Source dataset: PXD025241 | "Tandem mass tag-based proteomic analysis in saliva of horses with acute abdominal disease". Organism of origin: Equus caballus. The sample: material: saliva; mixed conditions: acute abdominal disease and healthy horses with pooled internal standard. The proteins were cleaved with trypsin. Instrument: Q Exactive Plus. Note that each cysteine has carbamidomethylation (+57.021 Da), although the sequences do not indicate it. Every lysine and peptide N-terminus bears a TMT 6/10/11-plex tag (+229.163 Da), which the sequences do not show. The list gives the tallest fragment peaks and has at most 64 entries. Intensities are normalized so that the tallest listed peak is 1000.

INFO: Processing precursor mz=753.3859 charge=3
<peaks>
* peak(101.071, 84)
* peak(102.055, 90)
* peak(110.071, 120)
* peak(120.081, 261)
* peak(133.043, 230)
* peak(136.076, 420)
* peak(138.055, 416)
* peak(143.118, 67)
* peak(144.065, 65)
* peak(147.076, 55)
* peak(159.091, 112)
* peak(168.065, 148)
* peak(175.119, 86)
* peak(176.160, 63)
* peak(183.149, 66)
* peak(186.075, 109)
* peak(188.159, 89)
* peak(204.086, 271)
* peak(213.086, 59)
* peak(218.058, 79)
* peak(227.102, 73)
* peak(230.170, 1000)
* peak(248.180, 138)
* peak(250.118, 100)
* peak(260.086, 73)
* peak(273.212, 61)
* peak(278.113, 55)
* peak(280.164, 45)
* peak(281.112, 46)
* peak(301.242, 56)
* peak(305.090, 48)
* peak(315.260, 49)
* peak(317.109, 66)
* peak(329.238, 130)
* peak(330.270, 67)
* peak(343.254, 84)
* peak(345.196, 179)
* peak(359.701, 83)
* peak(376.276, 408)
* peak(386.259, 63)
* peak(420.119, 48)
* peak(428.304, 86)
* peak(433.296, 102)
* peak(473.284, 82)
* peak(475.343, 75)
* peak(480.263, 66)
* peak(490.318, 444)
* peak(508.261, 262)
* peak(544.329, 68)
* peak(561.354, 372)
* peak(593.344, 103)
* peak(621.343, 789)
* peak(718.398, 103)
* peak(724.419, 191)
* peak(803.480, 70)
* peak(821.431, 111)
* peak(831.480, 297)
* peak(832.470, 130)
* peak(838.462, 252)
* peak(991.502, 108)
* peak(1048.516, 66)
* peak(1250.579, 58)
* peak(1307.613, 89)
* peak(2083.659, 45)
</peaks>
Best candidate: DYLPLCGSDGINYANK
Match confidence: 99%
Modified residues: only the fixed ones
Monoisotopic mass: 2257.1455 Da
Backbone bonds with an ion: 13 of 15
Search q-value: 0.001
Protein match: Double-headed protease inhibitor, submandibular gland (A0A3Q2H485)
Protein positions: 68-83
Precursor neutral mass: 2257.136 Da
Stretches of unproven order: G7-D9
Marked peaks:
376.276  y1+
490.318  y2+
561.354  y3+
724.419  y4+
838.462  y5+
345.196  b1+
508.261  b2+
621.343  b3+
718.398  b4+
831.480  b5+
991.502  b6+
1250.579  b9+
1307.613  b10+
544.329  y3-NH3+
821.431  y5-NH3+
480.263  a2+
593.344  a3+
803.480  a5+
218.058  internal-CG
250.118  internal-NY-CO
260.086  internal-GSD
278.113  internal-NY
305.090  internal-CGS
317.109  internal-GSDG
420.119  internal-CGSD
133.043  imm(C(cam))
136.076  imm(Y)
230.170  tag ion